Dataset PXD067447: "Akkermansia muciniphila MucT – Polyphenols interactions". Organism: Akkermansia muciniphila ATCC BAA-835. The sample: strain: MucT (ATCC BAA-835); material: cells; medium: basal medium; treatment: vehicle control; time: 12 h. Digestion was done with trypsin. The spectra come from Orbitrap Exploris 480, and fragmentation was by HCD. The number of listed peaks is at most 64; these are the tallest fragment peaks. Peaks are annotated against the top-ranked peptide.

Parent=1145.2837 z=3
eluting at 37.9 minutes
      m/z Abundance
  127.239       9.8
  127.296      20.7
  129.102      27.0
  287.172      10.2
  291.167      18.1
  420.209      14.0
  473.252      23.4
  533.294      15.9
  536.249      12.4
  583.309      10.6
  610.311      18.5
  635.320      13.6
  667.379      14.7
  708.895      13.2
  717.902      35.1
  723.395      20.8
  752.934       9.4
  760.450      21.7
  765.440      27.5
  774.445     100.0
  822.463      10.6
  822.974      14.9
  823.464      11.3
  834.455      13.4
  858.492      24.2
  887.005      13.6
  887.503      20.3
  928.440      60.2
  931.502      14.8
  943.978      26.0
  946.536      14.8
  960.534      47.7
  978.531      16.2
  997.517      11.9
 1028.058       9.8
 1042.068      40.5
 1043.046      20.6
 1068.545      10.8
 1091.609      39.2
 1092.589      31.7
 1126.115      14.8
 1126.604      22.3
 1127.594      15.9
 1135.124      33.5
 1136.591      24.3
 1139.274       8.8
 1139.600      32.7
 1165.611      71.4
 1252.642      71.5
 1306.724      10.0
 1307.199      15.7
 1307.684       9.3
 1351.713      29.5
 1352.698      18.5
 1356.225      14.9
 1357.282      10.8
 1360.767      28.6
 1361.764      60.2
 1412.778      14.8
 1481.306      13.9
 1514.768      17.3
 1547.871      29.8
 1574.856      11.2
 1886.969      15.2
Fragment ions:
- 291.167: y3
- 420.209: y4
- 533.294: y5
- 834.455: y8
- 997.517: y9
- 1165.611: y11
- 583.309: y11++
- 1252.642: y12
- 1351.713: y13
- 1514.768: y14
- 1886.969: y18
- 943.978: y18++
- 1356.225: y25++
- 1412.778: y26++
- 1481.306: y27++
- 1092.589: y29+++
- 287.172: b3
- 473.252: b4
- 610.311: b5
- 723.395: b6
- 822.463: b7
- 667.379: b11++
- 717.902: b12++
- 1547.871: b13
- 774.445: b13++
- 822.974: b14++
- 858.492: b15++
- 887.005: b16++
- 960.534: b17++
- 1042.068: b18++
- 1091.609: b19++
- 1135.124: b20++
- 129.102: y1-H2O
- 708.895: b12-H2O++
- 765.440: b13-H2O++
- 1126.115: b20-H2O++
- 1126.604: b20-NH3++
- 1139.274: precursor-H2O+++
- 1139.600: precursor-NH3+++
- 536.249: int. PAGFY
- 635.320: int. PAGFYV
- 823.464: b7 isotope
- 887.503: b16++ isotope
Peptide call: TGKWHLVNRLQTLPAGFYVSPAYSTLLEGSK
Assignment confidence: confident
Competing matches: none in contention
Calculated monoisotopic mass: 3432.8194 Da | Error: +2.9 ppm | Share of listed intensity explained: 72% | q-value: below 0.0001 | Organism: Akkermansia muciniphila | Observed mass: 3432.829 Da | Order taken from the database: T1-G2, N8-Q11, P21-A22, S24-L26, G29-K31